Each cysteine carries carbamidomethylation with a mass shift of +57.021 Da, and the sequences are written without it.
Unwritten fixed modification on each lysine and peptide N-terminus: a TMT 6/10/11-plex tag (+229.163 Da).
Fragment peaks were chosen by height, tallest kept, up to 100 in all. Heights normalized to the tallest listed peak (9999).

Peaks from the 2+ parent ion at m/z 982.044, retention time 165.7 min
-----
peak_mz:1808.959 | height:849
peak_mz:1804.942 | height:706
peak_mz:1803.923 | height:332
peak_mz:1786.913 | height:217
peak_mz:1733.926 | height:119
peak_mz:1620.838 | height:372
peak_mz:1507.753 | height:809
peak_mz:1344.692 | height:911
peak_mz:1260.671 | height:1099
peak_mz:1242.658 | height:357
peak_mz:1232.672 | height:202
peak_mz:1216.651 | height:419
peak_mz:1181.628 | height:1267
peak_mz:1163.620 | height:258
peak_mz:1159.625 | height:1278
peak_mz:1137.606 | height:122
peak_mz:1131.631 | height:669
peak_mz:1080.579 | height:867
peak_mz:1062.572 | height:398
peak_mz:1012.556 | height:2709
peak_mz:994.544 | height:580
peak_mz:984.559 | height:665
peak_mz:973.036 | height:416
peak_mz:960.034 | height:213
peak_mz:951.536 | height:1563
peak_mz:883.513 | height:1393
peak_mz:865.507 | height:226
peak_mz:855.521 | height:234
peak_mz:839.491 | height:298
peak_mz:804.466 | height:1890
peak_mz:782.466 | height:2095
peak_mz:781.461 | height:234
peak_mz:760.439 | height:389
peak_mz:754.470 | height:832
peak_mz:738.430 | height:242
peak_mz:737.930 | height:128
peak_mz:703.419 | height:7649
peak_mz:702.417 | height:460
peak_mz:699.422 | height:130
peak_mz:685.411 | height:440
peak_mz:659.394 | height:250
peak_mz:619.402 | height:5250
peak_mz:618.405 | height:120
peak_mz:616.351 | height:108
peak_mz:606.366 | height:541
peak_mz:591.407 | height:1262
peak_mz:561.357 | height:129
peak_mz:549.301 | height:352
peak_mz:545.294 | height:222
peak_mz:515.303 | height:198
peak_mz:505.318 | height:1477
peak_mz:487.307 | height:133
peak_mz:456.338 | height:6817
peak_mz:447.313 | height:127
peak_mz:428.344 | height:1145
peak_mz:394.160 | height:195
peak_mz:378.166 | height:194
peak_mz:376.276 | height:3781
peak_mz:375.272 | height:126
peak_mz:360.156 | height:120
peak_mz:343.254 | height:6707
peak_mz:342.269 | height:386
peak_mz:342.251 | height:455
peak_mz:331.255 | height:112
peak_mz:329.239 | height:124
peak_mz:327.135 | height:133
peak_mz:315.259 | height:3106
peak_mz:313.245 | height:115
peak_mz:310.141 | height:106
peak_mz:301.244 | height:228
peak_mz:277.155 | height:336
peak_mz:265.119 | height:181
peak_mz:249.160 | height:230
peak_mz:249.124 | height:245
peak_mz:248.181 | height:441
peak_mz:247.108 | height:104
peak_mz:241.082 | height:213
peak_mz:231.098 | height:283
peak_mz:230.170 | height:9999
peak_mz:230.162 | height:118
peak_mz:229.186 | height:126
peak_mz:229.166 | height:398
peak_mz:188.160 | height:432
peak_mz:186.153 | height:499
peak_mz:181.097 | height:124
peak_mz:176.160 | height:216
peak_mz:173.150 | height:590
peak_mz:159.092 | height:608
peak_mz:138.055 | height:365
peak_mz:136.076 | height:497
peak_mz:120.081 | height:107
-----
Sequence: LLYYTEFTPTEK
Certainty: very strong, 99%
Also possible: none in contention
Mods: only the fixed ones; Elemental formula: C88[13C]8H145N15[15N]2O26; Theoretical neutral mass: 1962.0756 Da; Intensity explained: 86%; Measured neutral mass: 1962.073 Da
Peak assignments: imm F 120.081 | imm Y 136.076 | tag ion 230.170 | TE internal 231.098 | YT-H2O internal 247.108 | FT internal 249.124 | LY-CO internal 249.160 | YT internal 265.119 | LY internal 277.155 | a1 315.259 | YY internal 327.135 | b1 343.254 | TEF-H2O internal 360.156 | y1 376.276 | TEF internal 378.166 | YTE internal 394.160 | a2 428.344 | b2 456.338 | y2-H2O 487.307 | y2 505.318 | a3 591.407 | y3 606.366 | b3 619.402 | y4-H2O 685.411 | y4 703.419 | a4 754.470 | b4 782.466 | y5 804.466 | a5 855.521 | b5-H2O 865.507 | b5 883.513 | y6 951.536 | precursor-H2O 2+ 973.036 | a6 984.559 | b6-H2O 994.544 | b6 1012.556 | y7-H2O 1062.572 | y7 1080.579 | a7 1131.631 | b7 1159.625 | y8-H2O 1163.620 | y8 1181.628 | a8 1232.672 | b8-H2O 1242.658 | b8 1260.671 | y9 1344.692 | y10 1507.753 | y11 1620.838

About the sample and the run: The sample material stems from Homo sapiens. Experimental condition: material: lung tissue; clinical group: never-smoker lung adenocarcinoma without EGFR or ALK alteration; extract: tryptic peptides, high-pH reversed-phase fraction, global proteome; fraction: 14. Digestion: trypsin. The spectra come from Q Exactive, and fragmentation was by HCD.